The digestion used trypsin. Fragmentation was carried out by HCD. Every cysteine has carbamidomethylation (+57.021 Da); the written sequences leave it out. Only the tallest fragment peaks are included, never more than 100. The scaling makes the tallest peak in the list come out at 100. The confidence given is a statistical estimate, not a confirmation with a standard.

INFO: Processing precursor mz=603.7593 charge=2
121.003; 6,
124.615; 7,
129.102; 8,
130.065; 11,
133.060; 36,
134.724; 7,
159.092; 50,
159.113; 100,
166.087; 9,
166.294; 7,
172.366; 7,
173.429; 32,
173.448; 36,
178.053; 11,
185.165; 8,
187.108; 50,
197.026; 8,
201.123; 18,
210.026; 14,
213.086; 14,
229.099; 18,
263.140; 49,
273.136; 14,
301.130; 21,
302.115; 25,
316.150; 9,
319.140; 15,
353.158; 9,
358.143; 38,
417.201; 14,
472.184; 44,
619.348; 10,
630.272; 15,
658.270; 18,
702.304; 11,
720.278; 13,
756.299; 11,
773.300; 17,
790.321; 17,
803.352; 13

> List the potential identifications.
- SVETPMENWN (confidence 0.99)

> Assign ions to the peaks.
133.060 (y1); 159.092 (W immonium); 159.113 (a2); 187.108 (b2); 229.099 (int PM); 301.130 (y2-H2O); 302.115 (y2-NH3); 316.150 (b3); 319.140 (y2); 358.143 (int PME); 417.201 (b4); 472.184 (int PMEN); 658.270 (int PMENW); 773.300 (y6-NH3); 790.321 (y6)

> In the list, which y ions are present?
y1, y2 and y6.